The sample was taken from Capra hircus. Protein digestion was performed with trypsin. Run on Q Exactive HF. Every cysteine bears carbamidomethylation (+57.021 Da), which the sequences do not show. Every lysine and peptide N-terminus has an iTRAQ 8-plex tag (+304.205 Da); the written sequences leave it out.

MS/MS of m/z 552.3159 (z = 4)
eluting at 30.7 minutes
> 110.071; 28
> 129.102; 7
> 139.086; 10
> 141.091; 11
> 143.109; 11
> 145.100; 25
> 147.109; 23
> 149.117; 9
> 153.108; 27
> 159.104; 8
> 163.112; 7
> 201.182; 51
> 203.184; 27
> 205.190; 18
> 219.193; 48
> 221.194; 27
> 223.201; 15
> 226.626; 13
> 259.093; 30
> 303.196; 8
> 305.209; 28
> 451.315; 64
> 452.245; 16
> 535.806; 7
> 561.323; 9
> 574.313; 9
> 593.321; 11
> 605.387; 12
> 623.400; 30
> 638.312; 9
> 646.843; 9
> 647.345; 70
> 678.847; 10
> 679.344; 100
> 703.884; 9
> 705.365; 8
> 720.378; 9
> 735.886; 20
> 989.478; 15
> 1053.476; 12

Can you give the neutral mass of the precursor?
2205.234 Da, calculated as (m/z − 1.00728) × 4.

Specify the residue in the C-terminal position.
Lysine, K.

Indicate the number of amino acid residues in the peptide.
12 residues long.

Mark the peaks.
451.315  y1
623.400  y3
452.245  b1
638.312  b3
535.806  b4++
593.321  b5++
679.344  b7++
735.886  b8++
605.387  y3-H2O
303.196  y3-H2O++
574.313  b3-CH4SO
720.378  int DKDG
305.209  whole tag

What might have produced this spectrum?
M[+15.9949]ADKDGDLIATK
Confidence in the match: 0.99

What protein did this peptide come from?
Calumenin (A0A8C2R8A3), residues 261 to 272 (other genes whose proteins hold it: 7).

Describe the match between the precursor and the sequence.
Error in ppm: -4.4 (calculated m/z 552.3184).